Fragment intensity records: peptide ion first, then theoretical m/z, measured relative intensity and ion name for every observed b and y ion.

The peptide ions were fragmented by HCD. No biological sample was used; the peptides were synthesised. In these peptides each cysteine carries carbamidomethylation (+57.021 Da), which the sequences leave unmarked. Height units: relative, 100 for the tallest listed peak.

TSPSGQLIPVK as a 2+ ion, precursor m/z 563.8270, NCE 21
469.787|100 [y(9)²⁺] 938.567|12 [y(9)]
343.234|11 [y(3)] 189.087|10 [b(2)]
784.420|4 [b(8)] 147.113|4 [y(1)]
671.336|3 [b(7)] 513.303|3 [y(10)²⁺]
754.482|2 [y(7)] 456.318|2 [y(4)]
841.514|2 [y(8)]

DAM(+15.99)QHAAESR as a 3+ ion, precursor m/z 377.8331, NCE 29
533.268|100 [y(5)] 391.194|81 [y(3)]
262.151|69 [y(2)] 462.231|65 [y(4)]
670.327|50 [y(6)] 335.667|47 [y(6)²⁺]
473.214|34 [y(8)²⁺] 175.119|24 [y(1)]
187.071|21 [b(2)] 798.385|8 [y(7)]
399.696|4 [y(7)²⁺] 508.733|4 [y(9)²⁺]

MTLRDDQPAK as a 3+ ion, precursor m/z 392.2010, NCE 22
522.278|100 [y(9)²⁺] 471.754|35 [y(8)²⁺]
315.203|6 [y(3)] 233.095|3 [b(2)]
147.113|3 [y(1)] 443.261|2 [y(4)]
415.212|2 [y(7)²⁺] 860.393|1 [b(7)]
430.700|1 [b(7)²⁺] 558.288|1 [y(5)]
732.334|1 [b(6)] 158.105|1 [y(3)²⁺]
218.150|1 [y(2)] 479.227|1 [b(8)²⁺]
673.315|1 [y(6)] 366.671|1 [b(6)²⁺]
309.157|1 [b(5)²⁺] 251.644|1 [b(4)²⁺]

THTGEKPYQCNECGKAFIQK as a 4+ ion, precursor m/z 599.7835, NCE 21
720.007|100 [y(18)³⁺] 239.114|63 [b(2)]
686.324|17 [y(17)³⁺] 581.604|11 [y(14)³⁺]
340.162|9 [b(3)] 476.258|7 [y(8)²⁺]
147.113|6 [y(1)] 707.988|4 [b(18)³⁺]
871.903|4 [y(14)²⁺] 677.816|4 [y(11)²⁺]
723.309|4 [b(12)²⁺] 606.361|3 [y(5)]
654.321|2 [b(6)] 457.722|2 [b(8)²⁺]
741.845|2 [y(12)²⁺] 521.751|2 [b(9)²⁺]
526.226|1 [b(5)] 275.171|1 [y(2)]

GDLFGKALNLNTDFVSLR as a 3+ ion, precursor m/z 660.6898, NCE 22
286.140|100 [b(3)] 621.372|68 [y(5)]
375.235|67 [y(3)] 774.431|65 [y(14)²⁺]
736.399|65 [y(6)] 474.303|64 [y(4)]
847.965|63 [y(15)²⁺] 837.446|53 [y(7)]
622.835|48 [b(12)²⁺] 951.489|40 [y(8)]
515.290|36 [b(10)²⁺] 916.489|34 [b(9)]
433.208|30 [b(4)] 458.748|26 [b(9)²⁺]
572.311|24 [b(11)²⁺] 802.446|21 [b(8)]
419.227|21 [y(7)²⁺] 476.248|20 [y(8)²⁺]
532.790|17 [y(9)²⁺] 1029.573|15 [b(10)]
173.056|13 [b(2)] 680.349|13 [b(13)²⁺]
589.812|12 [y(10)²⁺] 175.119|10 [y(1)]
288.203|8 [y(2)] 311.190|8 [y(5)²⁺]
689.362|7 [b(7)] 904.507|7 [y(16)²⁺]
1143.616|6 [b(11)] 618.325|6 [b(6)]
490.230|5 [b(5)] 753.883|4 [b(14)²⁺]
1064.573|4 [y(9)] 401.727|2 [b(8)²⁺]
368.703|2 [y(6)²⁺] 646.354|2 [y(11)²⁺]
681.872|2 [y(12)²⁺] 1359.690|2 [b(13)]
1178.616|1 [y(10)] 1244.663|1 [b(12)]
846.933|1 [b(16)²⁺] 237.655|1 [y(4)²⁺]
1291.700|1 [y(11)]

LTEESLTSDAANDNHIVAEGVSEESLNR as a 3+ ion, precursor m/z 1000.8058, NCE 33
1289.633|100 [y(12)] 1190.565|87 [y(11)]
990.485|63 [y(9)] 834.395|45 [y(7)]
215.139|40 [b(2)] 1119.528|35 [y(10)]
489.278|33 [y(4)] 1402.717|32 [y(13)]
1164.539|32 [y(22)²⁺] 175.119|24 [y(1)]
1012.985|23 [y(19)²⁺] 618.321|21 [y(5)]
1114.015|19 [y(21)²⁺] 933.464|18 [y(8)]
473.224|17 [b(4)] 560.256|15 [b(5)]
560.267|15 [y(10)²⁺] 344.182|13 [b(3)]
1539.776|13 [y(14)] 289.162|11 [y(2)]
977.467|10 [y(18)²⁺] 1256.570|10 [b(24)²⁺]
1264.597|9 [y(24)²⁺] 1070.499|9 [y(20)²⁺]
827.413|9 [y(15)²⁺] 747.363|8 [y(6)]
1221.081|7 [y(23)²⁺] 941.948|6 [y(17)²⁺]
774.388|4 [b(7)] 1653.819|4 [y(15)]
673.340|4 [b(6)] 402.246|4 [y(3)]

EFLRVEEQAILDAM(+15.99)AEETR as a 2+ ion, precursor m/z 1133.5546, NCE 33
1102.553|100 [b(9)] 1443.748|39 [b(12)]
823.361|32 [y(7)] 276.167|27 [y(2)]
175.119|18 [y(1)] 405.209|12 [y(3)]
774.414|11 [b(6)] 903.457|11 [b(7)]
1215.637|9 [b(10)] 546.303|5 [b(4)]
1069.033|4 [y(18)²⁺] 605.289|3 [y(5)]
1363.652|3 [y(12)] 277.118|3 [b(2)]

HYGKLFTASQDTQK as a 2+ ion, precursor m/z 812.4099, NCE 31
301.130|100 [b(2)] 1323.690|80 [y(12)]
1025.490|41 [y(9)] 878.421|31 [y(8)]
1138.574|30 [y(10)] 376.219|23 [y(3)]
743.880|22 [y(13)²⁺] 706.337|21 [y(6)]
746.398|20 [b(6)] 486.246|17 [b(4)]
1248.601|15 [b(11)] 777.374|14 [y(7)]
599.330|12 [b(5)] 1486.754|12 [y(13)]
491.246|11 [y(4)] 918.483|11 [b(8)]
275.171|9 [y(2)] 147.113|9 [y(1)]
1266.669|8 [y(11)] 624.804|8 [b(11)²⁺]
739.357|7 [b(13)²⁺] 847.446|7 [b(7)]
1349.648|7 [b(12)] 358.151|7 [b(3)]
1133.574|6 [b(10)] 619.305|6 [y(5)]
1005.515|5 [b(9)] 662.349|4 [y(12)²⁺]

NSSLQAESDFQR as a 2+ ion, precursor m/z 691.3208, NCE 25
852.385|100 [y(7)] 980.443|84 [y(8)]
781.348|53 [y(6)] 202.082|46 [b(2)]
652.305|41 [y(5)] 1093.527|29 [y(9)]
1180.559|23 [y(10)] 289.114|18 [b(3)]
530.257|13 [b(5)] 402.198|12 [b(4)]
450.246|12 [y(3)] 565.273|11 [y(4)]
601.294|9 [b(6)] 490.725|9 [y(8)²⁺]
547.267|8 [y(9)²⁺] 175.119|7 [y(1)]
590.783|7 [y(10)²⁺] 303.178|6 [y(2)]
730.337|5 [b(7)] 634.299|5 [y(11)²⁺]
817.369|1 [b(8)] 1207.523|1 [b(11)]
932.396|1 [b(9)] 1267.591|1 [y(11)]
1079.464|1 [b(10)]

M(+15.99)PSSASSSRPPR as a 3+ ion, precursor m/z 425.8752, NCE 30
564.791|100 [y(11)²⁺] 516.265|80 [y(10)²⁺]
472.749|45 [y(9)²⁺] 429.233|45 [y(8)²⁺]
393.714|40 [y(7)²⁺] 175.119|25 [y(1)]
369.224|20 [y(3)] 245.095|11 [b(2)]
350.198|4 [y(6)²⁺]

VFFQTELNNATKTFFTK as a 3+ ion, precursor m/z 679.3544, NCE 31
247.144|100 [b(2)] 757.896|67 [y(13)²⁺]
643.345|43 [y(5)] 895.460|36 [y(15)²⁺]
248.160|35 [y(2)] 642.851|28 [y(11)²⁺]
395.229|26 [y(3)] 542.297|24 [y(4)]
1171.611|23 [y(10)] 147.113|22 [y(1)]
872.488|20 [y(7)] 707.372|20 [y(12)²⁺]
821.925|19 [y(14)²⁺] 586.309|18 [y(10)²⁺]
1057.568|14 [y(9)] 943.525|14 [y(8)]
1284.695|13 [y(11)] 771.440|11 [y(6)]
1514.785|11 [y(13)] 394.213|8 [b(3)]
1413.737|7 [y(12)] 968.994|7 [y(16)²⁺]
529.287|6 [y(9)²⁺] 522.271|2 [b(4)]
623.319|2 [b(5)] 865.445|1 [b(7)]
436.747|1 [y(7)²⁺] 752.361|1 [b(6)]
386.224|1 [y(6)²⁺] 697.359|1 [b(12)²⁺]

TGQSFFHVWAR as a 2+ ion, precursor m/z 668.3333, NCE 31
815.431|100 [y(6)] 1049.532|82 [y(8)]
432.235|79 [y(3)] 531.304|65 [y(4)]
962.500|52 [y(7)] 175.119|32 [y(1)]
525.269|31 [y(8)²⁺] 617.809|30 [y(10)²⁺]
287.135|30 [b(3)] 246.156|27 [y(2)]
581.277|22 [b(10)²⁺] 159.076|22 [b(2)]
805.363|18 [b(7)] 374.167|17 [b(4)]
334.685|16 [y(5)²⁺] 904.431|13 [b(8)]
589.299|12 [y(9)²⁺] 408.219|11 [y(6)²⁺]
481.753|10 [y(7)²⁺] 1177.590|7 [y(9)]
1161.548|5 [b(10)] 521.235|5 [b(5)]
1090.510|4 [b(9)] 1234.612|3 [y(10)]

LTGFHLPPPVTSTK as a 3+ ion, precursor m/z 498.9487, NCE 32
826.467|100 [y(8)] 632.361|34 [y(6)]
729.414|31 [y(7)] 556.288|30 [b(5)]
413.737|16 [y(8)²⁺] 436.240|15 [y(4)]
365.211|15 [y(7)²⁺] 691.377|12 [y(13)²⁺]
939.551|12 [y(9)] 669.372|11 [b(6)]
215.139|9 [b(2)] 335.190|8 [b(6)²⁺]
335.193|8 [y(3)] 535.309|6 [y(5)]
766.425|5 [b(7)] 383.716|4 [b(7)²⁺]
248.160|4 [y(2)] 147.113|3 [y(1)]
432.242|3 [b(8)²⁺] 316.684|3 [y(6)²⁺]
640.854|3 [y(12)²⁺] 538.809|2 [y(10)²⁺]
624.343|1 [b(12)²⁺] 278.648|1 [b(5)²⁺]